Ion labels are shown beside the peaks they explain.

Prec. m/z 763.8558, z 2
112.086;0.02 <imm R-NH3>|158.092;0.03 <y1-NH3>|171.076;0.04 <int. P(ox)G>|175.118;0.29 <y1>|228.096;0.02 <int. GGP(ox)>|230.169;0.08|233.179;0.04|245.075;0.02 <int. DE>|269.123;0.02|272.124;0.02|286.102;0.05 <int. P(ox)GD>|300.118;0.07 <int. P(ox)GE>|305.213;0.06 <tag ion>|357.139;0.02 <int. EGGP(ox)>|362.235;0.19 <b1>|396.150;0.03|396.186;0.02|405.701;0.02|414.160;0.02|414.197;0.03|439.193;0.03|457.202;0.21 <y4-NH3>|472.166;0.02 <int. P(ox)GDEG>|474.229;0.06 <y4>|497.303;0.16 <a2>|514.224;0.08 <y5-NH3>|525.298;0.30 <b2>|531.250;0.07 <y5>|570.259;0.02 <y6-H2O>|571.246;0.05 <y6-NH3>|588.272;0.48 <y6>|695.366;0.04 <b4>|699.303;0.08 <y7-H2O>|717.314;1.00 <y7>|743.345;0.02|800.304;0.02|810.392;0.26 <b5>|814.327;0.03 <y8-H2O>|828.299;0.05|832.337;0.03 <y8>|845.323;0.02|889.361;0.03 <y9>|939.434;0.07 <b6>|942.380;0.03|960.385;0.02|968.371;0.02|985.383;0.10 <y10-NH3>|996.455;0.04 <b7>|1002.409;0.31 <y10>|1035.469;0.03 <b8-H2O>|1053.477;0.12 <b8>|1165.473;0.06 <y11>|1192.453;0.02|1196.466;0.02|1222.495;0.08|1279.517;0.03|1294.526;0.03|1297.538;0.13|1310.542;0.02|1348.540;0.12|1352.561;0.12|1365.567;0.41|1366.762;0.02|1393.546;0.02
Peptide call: (tmtpro)-GYP(ox)GDEGGP(ox)GER, likely, 75%

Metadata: Species: Mus musculus. Conditions of this sample: strain: C57BL/6J; genotype: wild type; mixed in run: ages 6, 15, 24 and 30 months. The digestion used trypsin. Instrument = Orbitrap Fusion Lumos.